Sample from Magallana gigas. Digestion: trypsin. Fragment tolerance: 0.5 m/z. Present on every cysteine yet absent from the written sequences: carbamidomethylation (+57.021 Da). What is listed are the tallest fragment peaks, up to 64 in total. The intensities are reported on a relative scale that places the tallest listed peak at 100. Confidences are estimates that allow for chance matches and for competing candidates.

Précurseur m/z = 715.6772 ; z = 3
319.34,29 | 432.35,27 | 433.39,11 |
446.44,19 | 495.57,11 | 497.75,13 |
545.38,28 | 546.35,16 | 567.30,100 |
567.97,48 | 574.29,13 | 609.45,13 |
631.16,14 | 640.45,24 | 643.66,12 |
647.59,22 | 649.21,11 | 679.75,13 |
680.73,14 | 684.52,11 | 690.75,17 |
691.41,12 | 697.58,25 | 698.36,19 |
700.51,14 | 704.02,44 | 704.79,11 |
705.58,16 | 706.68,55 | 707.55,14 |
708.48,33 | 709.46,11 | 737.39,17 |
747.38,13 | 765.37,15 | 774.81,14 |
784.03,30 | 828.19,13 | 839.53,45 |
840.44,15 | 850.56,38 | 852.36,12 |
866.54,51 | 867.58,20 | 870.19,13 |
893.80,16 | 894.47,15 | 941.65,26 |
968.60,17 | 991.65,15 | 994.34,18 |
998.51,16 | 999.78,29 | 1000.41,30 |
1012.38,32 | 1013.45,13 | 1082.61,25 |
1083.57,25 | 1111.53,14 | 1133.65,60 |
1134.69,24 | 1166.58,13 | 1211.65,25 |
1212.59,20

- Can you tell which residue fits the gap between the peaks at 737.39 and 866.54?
  The spacing of 129.15 matches glutamate (E), whose residue mass is 129.04.

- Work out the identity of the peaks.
  y4 446.44
y5 +Y 609.45
y6 +Q 737.39
y7 +E 866.54
y10 +PGL 1133.65
y10 2+ 567.30
y11 2+ +C 647.59
y12 2+ +S 690.75
y14 2+ +GE 784.03
b7 765.37
b8 +S 852.36
b9 +C 1012.38
b11 +PG 1166.58
b12 2+ +L 640.45
b15 2+ +EQY 850.56
b18 2+ +SIV 1000.41
b7-H2O 747.38
b17-H2O 2+ 941.65
y7 isotope 867.58
b9 isotope 1013.45
y10 isotope 1134.69

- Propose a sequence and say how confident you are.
  1) QISSYGESCPGLEQYSIVK - confident, 99%

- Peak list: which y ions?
  y4, y5, y6, y7, y10, y11, y12 and y14.

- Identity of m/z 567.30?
  The ion y10 2+ accounts for m/z 567.30: the last 10 residues (PGLEQYSIVK), charge 2+.